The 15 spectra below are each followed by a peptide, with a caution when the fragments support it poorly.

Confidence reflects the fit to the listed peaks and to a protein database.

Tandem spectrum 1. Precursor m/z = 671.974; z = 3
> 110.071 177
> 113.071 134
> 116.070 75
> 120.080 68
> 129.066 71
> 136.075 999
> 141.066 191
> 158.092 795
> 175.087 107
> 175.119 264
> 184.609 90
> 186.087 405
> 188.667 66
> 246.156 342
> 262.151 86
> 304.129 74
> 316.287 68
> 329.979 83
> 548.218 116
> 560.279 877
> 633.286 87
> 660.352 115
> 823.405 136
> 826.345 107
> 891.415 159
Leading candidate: no peptide assigned

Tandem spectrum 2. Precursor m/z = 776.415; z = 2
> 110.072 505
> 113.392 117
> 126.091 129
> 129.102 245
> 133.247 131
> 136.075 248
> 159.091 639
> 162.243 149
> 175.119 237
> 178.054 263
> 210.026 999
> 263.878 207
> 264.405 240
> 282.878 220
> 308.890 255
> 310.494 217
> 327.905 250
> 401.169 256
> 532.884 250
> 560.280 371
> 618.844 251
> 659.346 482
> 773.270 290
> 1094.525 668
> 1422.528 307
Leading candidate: no peptide assigned

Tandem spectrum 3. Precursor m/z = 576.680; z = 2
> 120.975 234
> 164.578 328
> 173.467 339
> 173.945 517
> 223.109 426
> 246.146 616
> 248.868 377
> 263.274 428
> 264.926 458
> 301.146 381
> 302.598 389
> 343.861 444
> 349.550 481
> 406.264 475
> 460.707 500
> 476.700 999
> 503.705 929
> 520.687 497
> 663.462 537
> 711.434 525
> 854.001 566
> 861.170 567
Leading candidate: unassigned

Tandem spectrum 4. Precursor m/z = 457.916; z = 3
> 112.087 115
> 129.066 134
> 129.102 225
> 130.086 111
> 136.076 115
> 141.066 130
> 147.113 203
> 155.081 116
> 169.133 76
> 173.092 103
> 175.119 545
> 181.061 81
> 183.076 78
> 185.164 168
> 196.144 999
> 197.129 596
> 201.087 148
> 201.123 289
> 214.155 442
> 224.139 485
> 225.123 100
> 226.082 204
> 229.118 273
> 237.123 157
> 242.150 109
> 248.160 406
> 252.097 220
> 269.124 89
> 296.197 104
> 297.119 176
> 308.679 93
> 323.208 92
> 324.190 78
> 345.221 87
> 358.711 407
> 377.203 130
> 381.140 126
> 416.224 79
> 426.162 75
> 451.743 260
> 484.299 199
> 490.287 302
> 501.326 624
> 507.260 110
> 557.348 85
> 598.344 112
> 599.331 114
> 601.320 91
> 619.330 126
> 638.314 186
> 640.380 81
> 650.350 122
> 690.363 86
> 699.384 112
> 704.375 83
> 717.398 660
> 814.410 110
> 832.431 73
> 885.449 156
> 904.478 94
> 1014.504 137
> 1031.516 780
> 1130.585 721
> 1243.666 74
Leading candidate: no peptide assigned

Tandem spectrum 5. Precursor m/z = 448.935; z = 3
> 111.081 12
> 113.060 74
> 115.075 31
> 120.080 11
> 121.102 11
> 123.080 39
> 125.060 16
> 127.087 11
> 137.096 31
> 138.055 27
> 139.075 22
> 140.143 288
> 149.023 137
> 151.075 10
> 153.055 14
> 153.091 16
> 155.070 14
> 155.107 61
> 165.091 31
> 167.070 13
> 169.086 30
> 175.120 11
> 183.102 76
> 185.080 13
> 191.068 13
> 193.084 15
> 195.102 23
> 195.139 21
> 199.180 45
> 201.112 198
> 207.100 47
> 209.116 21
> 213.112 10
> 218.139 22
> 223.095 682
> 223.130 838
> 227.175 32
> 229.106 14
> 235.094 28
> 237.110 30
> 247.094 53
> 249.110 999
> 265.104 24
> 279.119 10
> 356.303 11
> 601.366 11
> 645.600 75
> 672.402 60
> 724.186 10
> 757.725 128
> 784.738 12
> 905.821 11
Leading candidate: SMLISVLSAAKPK
Assignment confidence: 40%
Fragment assignments:
y6: 601.37

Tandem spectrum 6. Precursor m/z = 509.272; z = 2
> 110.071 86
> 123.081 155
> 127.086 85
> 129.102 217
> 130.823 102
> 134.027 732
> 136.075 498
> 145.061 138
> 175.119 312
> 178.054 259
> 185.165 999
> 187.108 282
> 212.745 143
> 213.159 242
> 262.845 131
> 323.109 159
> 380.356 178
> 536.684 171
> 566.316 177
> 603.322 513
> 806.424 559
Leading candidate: no reliable match

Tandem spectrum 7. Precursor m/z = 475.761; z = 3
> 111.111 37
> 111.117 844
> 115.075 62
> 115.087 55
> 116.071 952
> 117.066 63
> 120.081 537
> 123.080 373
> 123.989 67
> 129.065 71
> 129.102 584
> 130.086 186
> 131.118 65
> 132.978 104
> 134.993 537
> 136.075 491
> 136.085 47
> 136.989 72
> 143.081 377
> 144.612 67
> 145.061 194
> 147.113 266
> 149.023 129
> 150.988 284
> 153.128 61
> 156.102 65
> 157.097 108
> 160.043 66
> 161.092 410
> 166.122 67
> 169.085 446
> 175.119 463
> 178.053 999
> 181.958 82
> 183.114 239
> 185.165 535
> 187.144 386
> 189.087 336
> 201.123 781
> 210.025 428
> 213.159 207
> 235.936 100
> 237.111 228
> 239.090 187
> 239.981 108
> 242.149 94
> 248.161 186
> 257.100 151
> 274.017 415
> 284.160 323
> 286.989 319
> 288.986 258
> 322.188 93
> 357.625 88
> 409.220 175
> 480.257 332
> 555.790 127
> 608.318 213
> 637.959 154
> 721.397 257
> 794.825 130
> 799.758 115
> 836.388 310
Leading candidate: none found

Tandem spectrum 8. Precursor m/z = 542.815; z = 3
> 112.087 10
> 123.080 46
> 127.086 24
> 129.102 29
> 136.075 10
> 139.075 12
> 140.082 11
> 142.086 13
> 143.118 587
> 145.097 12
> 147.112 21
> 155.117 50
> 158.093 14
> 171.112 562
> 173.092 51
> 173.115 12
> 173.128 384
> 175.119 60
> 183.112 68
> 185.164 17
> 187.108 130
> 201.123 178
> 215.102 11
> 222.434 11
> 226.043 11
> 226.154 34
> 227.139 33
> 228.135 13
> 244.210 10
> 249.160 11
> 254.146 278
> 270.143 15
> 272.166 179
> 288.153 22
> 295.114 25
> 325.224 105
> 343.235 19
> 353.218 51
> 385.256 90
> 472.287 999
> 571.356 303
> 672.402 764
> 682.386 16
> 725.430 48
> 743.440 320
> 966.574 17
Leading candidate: no confident match

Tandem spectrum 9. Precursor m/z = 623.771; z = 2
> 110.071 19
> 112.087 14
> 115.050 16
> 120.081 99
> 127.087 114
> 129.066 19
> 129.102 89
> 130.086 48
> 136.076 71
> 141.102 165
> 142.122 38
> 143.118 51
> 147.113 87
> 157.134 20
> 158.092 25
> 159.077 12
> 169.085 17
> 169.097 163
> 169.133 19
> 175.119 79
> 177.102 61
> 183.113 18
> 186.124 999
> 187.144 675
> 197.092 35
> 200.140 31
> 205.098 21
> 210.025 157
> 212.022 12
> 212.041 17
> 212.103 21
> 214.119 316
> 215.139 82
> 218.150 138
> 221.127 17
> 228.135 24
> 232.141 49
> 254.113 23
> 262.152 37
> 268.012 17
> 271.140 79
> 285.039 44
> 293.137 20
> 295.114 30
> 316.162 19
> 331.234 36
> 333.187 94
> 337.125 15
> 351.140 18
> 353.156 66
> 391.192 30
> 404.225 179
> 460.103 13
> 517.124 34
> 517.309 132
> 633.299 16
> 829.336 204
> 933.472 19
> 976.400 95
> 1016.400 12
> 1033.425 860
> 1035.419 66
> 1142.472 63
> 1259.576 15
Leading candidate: none found

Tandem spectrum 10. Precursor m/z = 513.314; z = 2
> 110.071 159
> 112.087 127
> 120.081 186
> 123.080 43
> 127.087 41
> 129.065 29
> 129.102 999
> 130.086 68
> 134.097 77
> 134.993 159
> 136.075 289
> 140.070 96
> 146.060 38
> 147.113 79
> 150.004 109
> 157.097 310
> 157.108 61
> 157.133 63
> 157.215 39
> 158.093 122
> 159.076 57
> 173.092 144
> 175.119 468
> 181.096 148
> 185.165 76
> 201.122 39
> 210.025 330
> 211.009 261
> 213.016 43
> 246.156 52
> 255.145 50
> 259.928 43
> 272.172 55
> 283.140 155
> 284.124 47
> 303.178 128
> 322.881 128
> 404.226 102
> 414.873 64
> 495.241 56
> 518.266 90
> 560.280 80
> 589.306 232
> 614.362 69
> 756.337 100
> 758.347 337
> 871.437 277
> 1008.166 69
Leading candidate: none found

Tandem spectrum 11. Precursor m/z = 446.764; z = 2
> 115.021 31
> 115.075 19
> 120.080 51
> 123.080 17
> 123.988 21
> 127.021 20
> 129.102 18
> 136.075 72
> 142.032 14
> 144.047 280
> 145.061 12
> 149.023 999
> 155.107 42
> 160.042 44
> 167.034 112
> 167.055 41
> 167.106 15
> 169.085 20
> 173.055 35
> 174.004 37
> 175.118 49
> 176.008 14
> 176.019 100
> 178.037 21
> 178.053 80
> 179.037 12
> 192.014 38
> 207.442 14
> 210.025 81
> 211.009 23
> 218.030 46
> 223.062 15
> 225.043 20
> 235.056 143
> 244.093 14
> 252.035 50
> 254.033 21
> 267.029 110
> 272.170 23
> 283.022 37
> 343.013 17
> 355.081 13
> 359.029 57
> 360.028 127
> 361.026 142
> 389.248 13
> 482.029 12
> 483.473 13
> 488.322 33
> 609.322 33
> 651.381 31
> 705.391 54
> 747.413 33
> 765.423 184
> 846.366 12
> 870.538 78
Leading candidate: unidentified

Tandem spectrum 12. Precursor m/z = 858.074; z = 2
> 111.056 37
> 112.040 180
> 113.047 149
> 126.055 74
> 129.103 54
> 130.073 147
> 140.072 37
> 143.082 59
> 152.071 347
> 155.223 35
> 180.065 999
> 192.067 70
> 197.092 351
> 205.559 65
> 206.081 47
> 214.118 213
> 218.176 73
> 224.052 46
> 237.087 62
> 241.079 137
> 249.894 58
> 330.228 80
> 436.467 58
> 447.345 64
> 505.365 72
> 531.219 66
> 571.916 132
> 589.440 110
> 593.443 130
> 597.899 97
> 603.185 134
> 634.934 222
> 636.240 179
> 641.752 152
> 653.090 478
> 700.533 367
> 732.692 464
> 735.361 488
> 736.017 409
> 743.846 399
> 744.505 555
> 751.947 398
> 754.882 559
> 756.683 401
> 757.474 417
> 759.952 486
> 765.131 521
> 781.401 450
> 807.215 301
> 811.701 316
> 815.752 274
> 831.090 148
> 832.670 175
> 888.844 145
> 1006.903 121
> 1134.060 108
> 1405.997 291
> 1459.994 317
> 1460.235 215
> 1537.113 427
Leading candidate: unassigned

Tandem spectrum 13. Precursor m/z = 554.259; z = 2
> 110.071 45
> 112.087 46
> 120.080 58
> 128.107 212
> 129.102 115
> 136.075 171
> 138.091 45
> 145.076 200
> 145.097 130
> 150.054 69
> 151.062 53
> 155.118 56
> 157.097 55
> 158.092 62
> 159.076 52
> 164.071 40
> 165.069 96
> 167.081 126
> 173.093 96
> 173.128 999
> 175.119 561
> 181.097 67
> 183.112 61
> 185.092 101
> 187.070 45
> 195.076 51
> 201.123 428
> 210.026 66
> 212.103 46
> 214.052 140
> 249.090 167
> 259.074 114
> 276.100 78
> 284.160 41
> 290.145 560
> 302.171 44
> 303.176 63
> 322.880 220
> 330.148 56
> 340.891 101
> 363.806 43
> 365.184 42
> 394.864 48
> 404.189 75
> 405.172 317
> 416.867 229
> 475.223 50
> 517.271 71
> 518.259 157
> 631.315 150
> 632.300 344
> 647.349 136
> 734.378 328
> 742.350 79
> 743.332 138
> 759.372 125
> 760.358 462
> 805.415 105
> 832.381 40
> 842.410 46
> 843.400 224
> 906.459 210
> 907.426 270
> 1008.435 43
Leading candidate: not identified

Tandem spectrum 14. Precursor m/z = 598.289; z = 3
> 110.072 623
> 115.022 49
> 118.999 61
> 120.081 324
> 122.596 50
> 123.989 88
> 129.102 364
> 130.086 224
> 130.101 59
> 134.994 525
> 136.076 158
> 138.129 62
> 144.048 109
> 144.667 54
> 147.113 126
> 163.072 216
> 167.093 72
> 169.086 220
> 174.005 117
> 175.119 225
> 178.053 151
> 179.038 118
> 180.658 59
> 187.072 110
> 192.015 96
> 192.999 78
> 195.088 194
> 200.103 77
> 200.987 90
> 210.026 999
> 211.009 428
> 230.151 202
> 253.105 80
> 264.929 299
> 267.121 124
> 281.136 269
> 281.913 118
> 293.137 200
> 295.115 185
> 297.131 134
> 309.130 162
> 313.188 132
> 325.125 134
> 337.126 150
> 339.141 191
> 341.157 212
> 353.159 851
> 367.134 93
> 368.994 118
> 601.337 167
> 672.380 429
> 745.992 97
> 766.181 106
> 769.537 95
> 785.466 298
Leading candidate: none found

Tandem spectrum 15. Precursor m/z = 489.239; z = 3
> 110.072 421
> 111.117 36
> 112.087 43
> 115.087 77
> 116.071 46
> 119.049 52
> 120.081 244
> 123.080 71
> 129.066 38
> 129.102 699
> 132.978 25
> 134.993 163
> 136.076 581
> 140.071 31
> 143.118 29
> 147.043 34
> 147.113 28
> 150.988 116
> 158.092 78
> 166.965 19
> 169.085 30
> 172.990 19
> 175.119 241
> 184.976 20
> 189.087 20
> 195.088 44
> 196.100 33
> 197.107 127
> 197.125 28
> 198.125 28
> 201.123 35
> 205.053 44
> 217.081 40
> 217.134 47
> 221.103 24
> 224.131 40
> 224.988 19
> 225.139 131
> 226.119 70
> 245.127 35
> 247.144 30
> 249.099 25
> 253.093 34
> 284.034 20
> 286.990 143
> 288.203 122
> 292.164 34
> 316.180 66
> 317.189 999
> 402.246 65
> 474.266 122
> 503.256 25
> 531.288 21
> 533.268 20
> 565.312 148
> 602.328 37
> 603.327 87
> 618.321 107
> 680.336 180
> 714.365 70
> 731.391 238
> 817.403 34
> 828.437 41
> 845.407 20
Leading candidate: YKIDEHDYQVR
Assignment confidence: 75%
Fragment assignments:
y1: 175.12
y3: 402.25
y4: 565.31
y5: 680.34
y6: 817.40
b2: 292.16
y1-NH3: 158.09
b4-NH3: 503.26
imm. H: 110.07
imm. R-NH3: 112.09
imm. Y: 136.08

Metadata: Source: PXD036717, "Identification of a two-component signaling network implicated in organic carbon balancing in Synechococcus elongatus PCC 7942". organism=Synechococcus elongatus PCC 7942 = FACHB-805. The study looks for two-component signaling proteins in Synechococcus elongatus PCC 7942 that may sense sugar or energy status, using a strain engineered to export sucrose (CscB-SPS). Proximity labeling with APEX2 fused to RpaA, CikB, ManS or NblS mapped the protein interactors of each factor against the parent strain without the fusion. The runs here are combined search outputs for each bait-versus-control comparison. The proteins had been digested by trypsin. Measurements were performed with Q Exactive as the instrument. Processing: isotope clusters collapsed and converted to charge 1; other peaks left as measured.